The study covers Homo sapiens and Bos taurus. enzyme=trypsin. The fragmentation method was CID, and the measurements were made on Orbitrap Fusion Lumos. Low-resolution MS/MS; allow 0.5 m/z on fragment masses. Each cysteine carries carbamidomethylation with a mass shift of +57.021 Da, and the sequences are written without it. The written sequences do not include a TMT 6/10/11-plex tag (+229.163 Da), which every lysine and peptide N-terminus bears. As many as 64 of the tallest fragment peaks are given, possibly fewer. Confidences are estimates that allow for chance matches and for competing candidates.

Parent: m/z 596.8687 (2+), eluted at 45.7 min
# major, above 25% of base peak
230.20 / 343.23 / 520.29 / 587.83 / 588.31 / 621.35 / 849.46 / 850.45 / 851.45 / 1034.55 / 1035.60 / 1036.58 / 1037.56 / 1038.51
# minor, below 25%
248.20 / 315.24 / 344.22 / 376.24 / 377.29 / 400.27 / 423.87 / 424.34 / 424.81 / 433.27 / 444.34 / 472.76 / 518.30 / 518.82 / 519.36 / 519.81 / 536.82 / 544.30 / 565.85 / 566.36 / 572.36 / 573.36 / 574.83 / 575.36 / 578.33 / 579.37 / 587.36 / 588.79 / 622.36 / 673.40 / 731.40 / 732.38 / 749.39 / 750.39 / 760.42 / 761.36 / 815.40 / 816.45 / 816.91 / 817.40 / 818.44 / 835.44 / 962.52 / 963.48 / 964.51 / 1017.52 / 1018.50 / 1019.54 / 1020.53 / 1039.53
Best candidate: LTQTSGK, 0.99
Modified residues: only the fixed ones
Formula: C46[13C]8H95N11[15N]2O16
Calculated mass: 1191.7229 Da
Mass error: -0.0 ppm
Bond coverage: 6 of 6
From protein: Proliferation marker protein Ki-67 (MKI67, P46013)
Position in protein: 2018-2024
Marked peaks:
a1 315.24
b1 343.23
y1 376.24
y2 433.27
b2 444.34
y3 520.29
a3 544.30
b3 572.36
b3 iso1 573.36
precursor-H2O++ 588.31
y4 621.35
y4 iso1 622.36
b4 673.40
y5-H2O 731.40
y5-NH3 or a5 732.38
y5 749.39
y5 iso1 750.39
b5 760.42
y6 850.45
y6 iso1 851.45